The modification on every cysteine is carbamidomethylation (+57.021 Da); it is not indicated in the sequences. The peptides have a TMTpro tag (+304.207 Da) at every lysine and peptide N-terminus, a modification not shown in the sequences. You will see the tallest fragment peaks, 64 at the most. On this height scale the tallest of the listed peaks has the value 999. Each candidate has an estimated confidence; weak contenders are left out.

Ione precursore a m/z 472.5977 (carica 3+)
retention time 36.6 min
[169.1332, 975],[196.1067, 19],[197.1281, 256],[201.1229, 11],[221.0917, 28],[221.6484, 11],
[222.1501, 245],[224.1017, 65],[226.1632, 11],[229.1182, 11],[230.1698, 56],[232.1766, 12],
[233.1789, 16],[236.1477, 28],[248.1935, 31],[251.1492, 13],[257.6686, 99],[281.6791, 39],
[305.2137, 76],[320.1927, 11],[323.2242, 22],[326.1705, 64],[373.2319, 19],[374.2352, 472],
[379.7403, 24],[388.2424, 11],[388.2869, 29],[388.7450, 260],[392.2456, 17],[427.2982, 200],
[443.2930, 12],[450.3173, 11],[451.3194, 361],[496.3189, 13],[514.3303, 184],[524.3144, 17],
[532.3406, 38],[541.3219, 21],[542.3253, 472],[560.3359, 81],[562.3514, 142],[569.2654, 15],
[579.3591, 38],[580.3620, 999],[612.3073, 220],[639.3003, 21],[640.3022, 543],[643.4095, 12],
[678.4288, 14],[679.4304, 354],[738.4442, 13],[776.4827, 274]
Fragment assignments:
- y1 +K, 451.3194
- y1 2+, 226.1632
- y2 +E, 580.3620
- y3 +V, 679.4304
- y4 +P, 776.4827
- y4 2+, 388.7450
- b2 +S[+79.9663]P, 569.2654
- b3 +A, 640.3022
- y2-H2O, 562.3514
- y2-H2O 2+, 281.6791
- y4-H2O 2+, 379.7403
- b3-H3PO4, 542.3253
- b5-H3PO4, 738.4442
- a3, 612.3073
- internal PV-CO, 169.1332
- internal PV, 197.1281
- internal VE-CO, 201.1229
- internal VE, 229.1182
- internal PVE, 326.1705
- cleaved tag, 305.2137
Suggested sequence: S[+79.9663]PAPVEK (firm)
Molecular formula: C48[13C]14H105N10[15N]4O20P | Monoisotopic mass: 1414.7718 Da | Precursor mass error: -0.4 ppm | Intensity explained: 73% | Backbone bonds with an ion: 5 of 6 | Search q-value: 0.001 | Measured neutral mass: 1414.771 Da | Order not shown by the fragments: S1-P2

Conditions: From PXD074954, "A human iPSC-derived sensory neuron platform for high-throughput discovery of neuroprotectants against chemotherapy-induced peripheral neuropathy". Species: Homo sapiens. The sample: run type: fraction series; extract: Fe-NTA phosphopeptide enrichment; fraction: 14. Protease for the digest: trypsin. Instrument: Orbitrap Ascend; fragmentation: HCD.